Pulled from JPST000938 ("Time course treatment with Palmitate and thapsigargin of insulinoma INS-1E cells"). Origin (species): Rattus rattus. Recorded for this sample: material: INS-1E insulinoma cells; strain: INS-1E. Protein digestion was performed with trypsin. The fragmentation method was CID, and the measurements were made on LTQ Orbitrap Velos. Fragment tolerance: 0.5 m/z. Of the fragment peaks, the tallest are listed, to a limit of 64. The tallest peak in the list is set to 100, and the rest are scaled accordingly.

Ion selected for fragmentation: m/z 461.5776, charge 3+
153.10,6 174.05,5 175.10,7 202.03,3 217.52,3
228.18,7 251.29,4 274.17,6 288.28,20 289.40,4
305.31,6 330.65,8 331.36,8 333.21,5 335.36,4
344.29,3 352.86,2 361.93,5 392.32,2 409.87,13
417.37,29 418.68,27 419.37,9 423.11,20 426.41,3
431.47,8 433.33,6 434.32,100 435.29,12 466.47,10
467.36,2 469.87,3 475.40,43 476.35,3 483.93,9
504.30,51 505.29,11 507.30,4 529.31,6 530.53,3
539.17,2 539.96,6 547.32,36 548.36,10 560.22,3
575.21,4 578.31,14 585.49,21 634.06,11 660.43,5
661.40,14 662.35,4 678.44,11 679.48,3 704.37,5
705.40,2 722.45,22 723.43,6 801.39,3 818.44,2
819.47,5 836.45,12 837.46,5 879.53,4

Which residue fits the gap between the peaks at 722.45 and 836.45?
The residue matching the gap of 114.00 is asparagine (N), residue mass 114.04.

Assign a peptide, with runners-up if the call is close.
1. (+304.21)-ELNW(+31.99)SELR (0.90)

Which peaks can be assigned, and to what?
y1 +R	175.10
y2 +L	288.28
y3 +E	417.37
y4 +S	504.30
y5 +W(+31.99)	722.45
y5++	361.93
y6 +N	836.45
y6++	418.68
y7++ +L	475.40
b1 +(+304.21)-E	434.32
b2 +L	547.32
b3 +N	661.40
b3++	331.36
b4 +W(+31.99)	879.53
b5++ +S	483.93
y5-H2O	704.37
y6-H2O	818.44
y6-NH3	819.47
y6-H2O++	409.87
y7-H2O++	466.47
b4-H2O++	431.47
b1 iso1	435.29
y4 iso1	505.29
b3 iso1	662.35
y5 iso1	723.43
y6 iso1	837.46

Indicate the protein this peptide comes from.
Glycerol-3-phosphate dehydrogenase, mitochondrial (Gpd2, P35571, Rattus norvegicus), residues 580 to 587.

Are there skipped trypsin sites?
Count: 0.